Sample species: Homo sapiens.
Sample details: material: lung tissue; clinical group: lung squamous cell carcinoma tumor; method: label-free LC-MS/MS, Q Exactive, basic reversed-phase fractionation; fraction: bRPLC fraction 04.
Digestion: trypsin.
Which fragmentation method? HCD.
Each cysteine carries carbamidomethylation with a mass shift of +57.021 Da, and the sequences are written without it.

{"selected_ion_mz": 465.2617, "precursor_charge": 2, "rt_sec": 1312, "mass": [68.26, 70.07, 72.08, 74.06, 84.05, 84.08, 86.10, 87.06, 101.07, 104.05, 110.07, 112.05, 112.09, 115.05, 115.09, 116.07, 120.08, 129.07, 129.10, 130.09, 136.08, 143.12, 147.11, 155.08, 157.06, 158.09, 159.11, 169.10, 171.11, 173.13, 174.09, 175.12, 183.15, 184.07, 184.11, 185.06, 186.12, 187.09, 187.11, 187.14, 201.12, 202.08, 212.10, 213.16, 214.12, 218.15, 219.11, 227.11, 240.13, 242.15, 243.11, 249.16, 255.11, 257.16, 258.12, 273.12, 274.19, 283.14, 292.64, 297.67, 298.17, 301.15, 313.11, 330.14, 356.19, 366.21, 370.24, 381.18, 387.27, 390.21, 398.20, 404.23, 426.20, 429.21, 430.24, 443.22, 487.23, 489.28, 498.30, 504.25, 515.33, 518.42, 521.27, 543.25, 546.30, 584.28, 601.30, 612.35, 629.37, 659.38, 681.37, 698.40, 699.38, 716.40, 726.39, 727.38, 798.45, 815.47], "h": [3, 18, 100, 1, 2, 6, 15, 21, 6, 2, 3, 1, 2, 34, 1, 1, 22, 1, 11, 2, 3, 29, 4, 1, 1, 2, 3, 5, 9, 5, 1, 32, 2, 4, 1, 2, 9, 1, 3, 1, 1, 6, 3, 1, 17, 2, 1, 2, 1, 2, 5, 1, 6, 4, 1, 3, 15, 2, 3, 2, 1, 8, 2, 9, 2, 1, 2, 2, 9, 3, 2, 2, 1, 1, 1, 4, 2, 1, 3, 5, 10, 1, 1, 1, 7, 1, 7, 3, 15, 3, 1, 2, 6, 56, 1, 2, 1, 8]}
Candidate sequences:
1. [Carbamyl]-AVSNQIVR: 0.99
Theoretical neutral mass: 928.5090 Da | Matched intensity: 66% | Backbone bonds with an ion: 7 of 7 | Protein: Eosinophil peroxidase (EPX, P11678) | Species: Homo sapiens | Precursor neutral mass: 928.509 Da
Peak identities:
72.08 → imm V
84.05 → imm Q-NH3
86.10 → imm L/I
87.06 → a1
101.07 → imm Q
112.09 → imm R-NH3
115.05 → b1
158.09 → y1-NH3
159.11 → VS-CO internal
169.10 → VS-H2O internal
174.09 → SN-CO internal
175.12 → y1
184.07 → SN-H2O internal
186.12 → a2
187.11 → VS internal
202.08 → SN internal
213.16 → IV internal
214.12 → b2
242.15 → QI internal
243.11 → NQ internal
257.16 → y2-NH3
274.19 → y2
283.14 → b3-H2O
330.14 → SNQ internal
356.19 → NQI internal
370.24 → y3-NH3
387.27 → y3
429.21 → VSNQ internal
443.22 → SNQI internal
498.30 → y4-NH3
515.33 → y4
543.25 → b5
612.35 → y5-NH3
629.37 → y5
698.40 → y6-H2O
699.38 → y6-NH3
716.40 → y6
798.45 → y7-NH3
815.47 → y7